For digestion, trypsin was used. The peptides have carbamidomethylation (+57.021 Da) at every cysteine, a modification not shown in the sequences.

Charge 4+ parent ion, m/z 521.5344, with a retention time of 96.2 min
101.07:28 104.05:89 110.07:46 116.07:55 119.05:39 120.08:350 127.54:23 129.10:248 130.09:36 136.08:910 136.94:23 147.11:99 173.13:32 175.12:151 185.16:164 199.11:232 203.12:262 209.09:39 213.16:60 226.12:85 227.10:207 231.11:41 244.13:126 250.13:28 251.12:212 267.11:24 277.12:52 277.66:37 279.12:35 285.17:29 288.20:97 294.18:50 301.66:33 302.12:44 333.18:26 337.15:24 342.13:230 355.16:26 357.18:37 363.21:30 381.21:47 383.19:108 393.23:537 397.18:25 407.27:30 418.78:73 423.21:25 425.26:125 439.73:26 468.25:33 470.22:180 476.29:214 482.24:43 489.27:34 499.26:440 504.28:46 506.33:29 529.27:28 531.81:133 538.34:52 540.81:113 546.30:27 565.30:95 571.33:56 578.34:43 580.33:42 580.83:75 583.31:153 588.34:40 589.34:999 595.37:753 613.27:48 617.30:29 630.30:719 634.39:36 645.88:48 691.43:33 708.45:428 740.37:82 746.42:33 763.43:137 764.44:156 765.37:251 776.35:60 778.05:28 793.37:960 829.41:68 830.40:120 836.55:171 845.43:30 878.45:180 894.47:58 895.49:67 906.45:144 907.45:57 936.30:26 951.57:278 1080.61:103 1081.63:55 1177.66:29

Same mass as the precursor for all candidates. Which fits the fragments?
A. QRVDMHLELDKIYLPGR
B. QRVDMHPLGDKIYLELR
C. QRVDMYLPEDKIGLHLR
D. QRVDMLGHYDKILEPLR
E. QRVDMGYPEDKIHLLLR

C.

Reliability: 99%
Fragment assignments: y1 at 175.12, y2 at 288.20, y3 at 425.26, y4 at 538.34, y5 at 595.37, y6 at 708.45, y7 at 836.55, y7^2 at 418.78, y8 at 951.57, y8^2 at 476.29, y9 at 1080.61, y9^2 at 540.81, y10 at 1177.66, y10^2 at 589.34, y10^3 at 393.23, y11^2 at 645.88, b2 at 285.17, b4 at 499.26, b4^2 at 250.13, b5 at 630.30, b6 at 793.37, b6^2 at 397.18, b7 at 906.45, y5-NH3 at 578.34, y9-H2O^2 at 531.81, y10-H2O^2 at 580.33, y10-NH3^2 at 580.83, b4-NH3 at 482.24, b5-NH3 at 613.27, a1 at 101.07, a6 at 765.37, a7 at 878.45, internal PE-CO at 199.11, internal PE-H2O at 209.09, internal PE at 227.10, internal DK at 244.13, internal PED at 342.13, internal PEDK at 470.22, internal PEDKI at 583.31, Imm-M at 104.05, Imm-H at 110.07, Imm-Y at 136.08